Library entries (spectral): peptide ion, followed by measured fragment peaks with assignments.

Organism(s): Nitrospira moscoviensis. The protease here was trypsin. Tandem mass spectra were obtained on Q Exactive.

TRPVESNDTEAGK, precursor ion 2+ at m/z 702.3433
mass 204.135, ab 100, label y2
mass 275.171, ab 78, label y3
mass 129.103, ab 70, label y1-H2O
mass 241.130, ab 60, label b2-NH3
mass 899.421, ab 51, label b8
mass 1129.515, ab 47, label b10
mass 147.113, ab 42, label y1
mass 258.157, ab 36, label b2
mass 130.087, ab 36, label y1-NH3
mass 186.124, ab 32, label y2-H2O
mass 505.259, ab 22, label y5
mass 1200.545, ab 21, label b11
mass 1101.517, ab 19, label a10
mass 1257.587, ab 18, label b12
mass 1146.533, ab 16, label y11
mass 583.321, ab 16, label b5
mass 1172.566, ab 15
mass 102.056, ab 13, label immonium E
mass 1000.461, ab 13, label b9
mass 1102.503, ab 11
mass 1258.559, ab 10
mass 386.203, ab 10, label y4-H2O
mass 1173.532, ab 9
mass 982.450, ab 9, label b9-H2O
mass 169.134, ab 9, label internal-PV-CO
mass 450.213, ab 9, label b8++
mass 187.108, ab 8, label y2-NH3
mass 404.213, ab 8, label y4
mass 454.278, ab 8, label b4
mass 223.119, ab 8
mass 1147.501, ab 7
mass 784.382, ab 7, label b7
mass 326.173, ab 6, label internal-PVE
mass 1276.559, ab 6
mass 1201.532, ab 6
mass 950.404, ab 5, label y9
mass 821.361, ab 5, label y8
mass 470.331, ab 5
mass 941.407, ab 5
mass 117.582, ab 5
mass 141.103, ab 5
mass 101.108, ab 5, label immonium K
mass 1086.498, ab 5
mass 642.275, ab 5, label internal-PVESND
mass 209.036, ab 5
mass 1275.583, ab 5
mass 231.099, ab 4, label internal-TE
mass 670.357, ab 4, label b6
mass 767.371, ab 4, label b7-NH3
mass 1001.449, ab 4
mass 1128.505, ab 4, label y11-H2O
mass 872.349, ab 4
mass 556.252, ab 4, label b10-H2O++
mass 491.731, ab 4, label b9-H2O++
mass 169.097, ab 4
mass 1230.555, ab 4
mass 197.129, ab 4, label internal-PV
mass 347.138, ab 3
mass 529.465, ab 3
mass 410.569, ab 3
mass 248.922, ab 3
mass 241.107, ab 3
mass 459.089, ab 3
Probability correct: 99%

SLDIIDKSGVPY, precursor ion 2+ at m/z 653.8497
mass 279.134, ab 100, label y2
mass 173.129, ab 62, label a2
mass 133.086, ab 59
mass 316.151, ab 54, label b3
mass 201.124, ab 43, label b2
mass 468.283, ab 34
mass 129.103, ab 25
mass 211.145, ab 16
mass 183.150, ab 16
mass 429.235, ab 14, label b4
mass 308.197, ab 13
mass 708.368, ab 13
mass 177.113, ab 13
mass 600.337, ab 13
mass 379.235, ab 12
mass 821.455, ab 11
mass 487.252, ab 11
mass 225.099, ab 10
mass 136.076, ab 10, label immonium Y
mass 229.118, ab 10
mass 401.240, ab 9, label a4
mass 372.226, ab 9, label internal-KSGV
mass 371.229, ab 9
mass 102.056, ab 9
mass 839.462, ab 8
mass 244.129, ab 8, label internal-SGV
mass 161.092, ab 7
mass 469.294, ab 7
mass 147.113, ab 6
mass 744.463, ab 6
mass 120.081, ab 6
mass 631.379, ab 6
mass 857.546, ab 5
mass 175.119, ab 5
mass 280.202, ab 5
mass 199.181, ab 5
mass 282.182, ab 5
mass 411.227, ab 5, label b4-H2O
mass 407.203, ab 5
mass 110.072, ab 5
mass 312.130, ab 5
mass 131.071, ab 5
mass 227.176, ab 4
mass 226.119, ab 4, label internal-SGV-H2O
mass 726.382, ab 4
mass 607.319, ab 4
mass 508.249, ab 4
mass 250.118, ab 4
mass 526.260, ab 4
mass 518.296, ab 4
mass 277.086, ab 4
mass 275.209, ab 4
mass 130.087, ab 4
mass 294.121, ab 3
mass 803.445, ab 3
mass 929.506, ab 3, label b9
mass 459.261, ab 3
mass 437.119, ab 3
mass 357.215, ab 3, label internal-IDK
mass 195.113, ab 3
mass 1028.576, ab 3, label b10
mass 342.203, ab 3, label internal-LDI
mass 244.165, ab 3
mass 240.134, ab 3
mass 690.359, ab 3
mass 115.087, ab 3
mass 425.213, ab 3
mass 345.215, ab 3
mass 497.305, ab 3
mass 197.129, ab 3
mass 215.140, ab 3
mass 400.218, ab 3
mass 572.341, ab 3
mass 582.327, ab 3
mass 351.241, ab 3
mass 182.082, ab 3, label y1
mass 895.320, ab 3
mass 249.091, ab 3
mass 101.072, ab 3
mass 397.249, ab 3
mass 327.203, ab 3
mass 828.446, ab 3
mass 187.145, ab 3
mass 391.200, ab 3
mass 625.332, ab 3
mass 704.375, ab 2
mass 244.093, ab 2
mass 1067.689, ab 2
mass 542.322, ab 2, label b5
mass 167.118, ab 2
mass 713.423, ab 2
mass 157.134, ab 2
mass 398.243, ab 2
mass 126.055, ab 2
mass 185.129, ab 2
mass 501.270, ab 2
mass 175.097, ab 2
mass 344.230, ab 2
mass 878.455, ab 2, label y8
mass 382.208, ab 2
Probability correct: 95%